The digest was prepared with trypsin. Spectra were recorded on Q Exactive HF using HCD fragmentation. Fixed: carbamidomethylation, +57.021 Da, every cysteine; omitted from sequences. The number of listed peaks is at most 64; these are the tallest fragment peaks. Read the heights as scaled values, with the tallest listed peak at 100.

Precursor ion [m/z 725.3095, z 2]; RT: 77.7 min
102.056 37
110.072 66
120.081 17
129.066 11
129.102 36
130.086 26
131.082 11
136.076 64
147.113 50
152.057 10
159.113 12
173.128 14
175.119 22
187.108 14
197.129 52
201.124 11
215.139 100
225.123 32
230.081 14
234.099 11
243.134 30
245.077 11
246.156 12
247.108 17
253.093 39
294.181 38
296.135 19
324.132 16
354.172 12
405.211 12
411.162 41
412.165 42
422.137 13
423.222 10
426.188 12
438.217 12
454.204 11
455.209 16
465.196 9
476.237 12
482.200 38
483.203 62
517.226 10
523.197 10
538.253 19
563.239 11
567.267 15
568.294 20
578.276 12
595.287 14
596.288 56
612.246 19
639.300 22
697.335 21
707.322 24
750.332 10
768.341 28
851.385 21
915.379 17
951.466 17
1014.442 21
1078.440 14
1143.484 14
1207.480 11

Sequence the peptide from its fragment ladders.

At charge 2+, a precursor m/z of 725.3095 gives a neutral mass of 1448.604 Da.

y series read C-terminus first; origin at water plus a proton (19.018):
y1 147.113: +128.095 = K
y2 294.181: +147.068 = F
y3 423.222: +129.041 = E
y4 538.253: +115.031 = D
y5 639.300: +101.047 = T
y6 768.341: +129.041 = E
y7 915.379: +147.038 = M(+15.99)
y8 1078.440: +163.061 = Y
y9 1207.480: +129.040 = E
Step from the final y ion to the whole peptide (MH+): 242.13 = a gap consistent with E + L/I, or K + N

These singly charged ions give only part of the sequence: <242.13>EYM[Oxidation]ETDEFK.

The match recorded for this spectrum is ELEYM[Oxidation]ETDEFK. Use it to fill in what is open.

242.13 = EL (calculated 242.127)
Total: 1448.602 Da calculated, 1448.604 Da from the precursor.

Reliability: 99%
Ion assignments:
mz,ion
215.139,a2
136.076,imm Y
147.113,y1
294.181,y2
102.056,a1
129.102,y1-18
225.123,b2-18
243.134,b2
768.341,y6
130.086,y1-17
639.300,y5
1014.442,y8-64
538.253,y4
915.379,y7
120.081,imm F
1078.440,y8
1143.484,y9-64
405.211,y3-18
1207.480,y9
423.222,y3
517.226,b4-18
750.332,y6-18